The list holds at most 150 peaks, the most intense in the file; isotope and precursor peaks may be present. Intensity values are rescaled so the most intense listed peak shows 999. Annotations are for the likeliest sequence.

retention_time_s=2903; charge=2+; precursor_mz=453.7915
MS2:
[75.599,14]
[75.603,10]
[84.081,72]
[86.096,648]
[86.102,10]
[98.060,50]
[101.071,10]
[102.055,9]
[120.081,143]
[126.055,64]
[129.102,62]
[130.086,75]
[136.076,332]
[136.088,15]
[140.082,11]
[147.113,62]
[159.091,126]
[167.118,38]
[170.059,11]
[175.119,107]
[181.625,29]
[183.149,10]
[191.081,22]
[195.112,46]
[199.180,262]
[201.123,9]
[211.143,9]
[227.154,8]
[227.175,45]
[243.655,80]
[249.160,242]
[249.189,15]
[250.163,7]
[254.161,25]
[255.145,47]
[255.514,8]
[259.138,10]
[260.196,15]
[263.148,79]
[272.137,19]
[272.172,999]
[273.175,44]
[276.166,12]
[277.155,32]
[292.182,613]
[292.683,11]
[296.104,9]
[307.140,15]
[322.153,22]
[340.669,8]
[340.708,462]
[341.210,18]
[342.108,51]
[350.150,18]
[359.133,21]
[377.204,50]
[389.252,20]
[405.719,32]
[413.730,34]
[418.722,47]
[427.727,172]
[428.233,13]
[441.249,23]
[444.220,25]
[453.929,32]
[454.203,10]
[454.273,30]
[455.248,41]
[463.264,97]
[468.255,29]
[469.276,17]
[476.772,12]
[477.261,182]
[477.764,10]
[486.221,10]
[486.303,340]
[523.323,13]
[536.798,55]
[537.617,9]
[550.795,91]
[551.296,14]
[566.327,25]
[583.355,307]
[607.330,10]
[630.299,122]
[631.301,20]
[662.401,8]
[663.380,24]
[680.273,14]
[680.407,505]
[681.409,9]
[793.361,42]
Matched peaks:
175.119 y1 +R
276.166 y2 +T
389.252 y3 +I
486.303 y4 +P
243.655 y4(2+)
583.355 y5 +P
292.182 y5(2+)
680.407 y6 +P
340.708 y6(2+)
227.175 b2 +II
259.138 y2-17
469.276 y4-17
566.327 y5-17
662.401 y6-18
663.380 y6-17
199.180 a2
167.118 int PP-28
183.149 int IP-28
195.112 int PP
211.143 int IP
86.096 imm. L/I
292.683 y5(2+)+i
341.210 y6(2+)+i
681.409 y6+i
Assignment: IIPPPITR - high, 99%
Modifications: none | Share of listed intensity explained: 47% | Backbone bonds with an ion: 6 of 7 | Observed mass: 905.568 Da

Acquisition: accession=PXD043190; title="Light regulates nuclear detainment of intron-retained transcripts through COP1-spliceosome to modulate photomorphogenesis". Sample species: Arabidopsis thaliana. The sample: genotype: DCS3 overexpression (HA tag); treatment: immunoprecipitation bait DCS3 (HA tag). Enzyme: trypsin. Mass spectrometer Orbitrap Fusion, fragmentation HCD.